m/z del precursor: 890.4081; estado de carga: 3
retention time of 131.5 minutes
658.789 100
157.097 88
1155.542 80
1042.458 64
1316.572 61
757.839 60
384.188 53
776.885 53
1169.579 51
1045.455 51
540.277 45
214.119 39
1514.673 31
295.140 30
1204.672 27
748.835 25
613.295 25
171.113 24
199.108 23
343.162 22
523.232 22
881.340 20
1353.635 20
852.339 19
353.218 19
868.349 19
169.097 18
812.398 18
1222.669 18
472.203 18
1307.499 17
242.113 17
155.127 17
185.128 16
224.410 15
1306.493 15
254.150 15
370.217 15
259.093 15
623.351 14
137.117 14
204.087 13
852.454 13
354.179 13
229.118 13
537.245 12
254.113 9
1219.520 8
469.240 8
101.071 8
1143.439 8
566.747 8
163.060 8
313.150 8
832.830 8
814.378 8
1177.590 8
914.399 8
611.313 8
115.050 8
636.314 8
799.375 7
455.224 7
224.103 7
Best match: [+43.0058]-EGGHIVYDQLPTPSSPDESENQAR
Estimated confidence: high
Modified residues: carbamylation on the N-terminus
Theoretical neutral mass: 2668.2001 Da
Bond coverage: 10 of 23
Source protein: Arginase-2, mitochondrial (ARG2, P78540)
Protein's organism: Homo sapiens
Peaks accounted for: y12(2+) = 658.789 | b10 = 1155.542 | b9 = 1042.458 | y12 = 1316.572 | y14(2+) = 757.839 | y9 = 1045.455 | y14 = 1514.673 | y14-18(2+) = 748.835 | y9(2+) = 523.232 | b12 = 1353.635 | b5 = 537.245 | y11 = 1219.520 | imm(Q) = 101.071 | y10(2+) = 566.747 | y15(2+) = 814.378 | b8 = 914.399 | b6 = 636.314 | b7 = 799.375

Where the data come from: Organism: Homo sapiens. Recorded for this sample: material: cells; strain: 143B.TK- and its rho0 derivative (mixed); method: SILAC labelling, Q Exactive; silac mix: rho0 cells versus parental 143B.TK- cells. Digestion: trypsin. The method of fragmentation was HCD.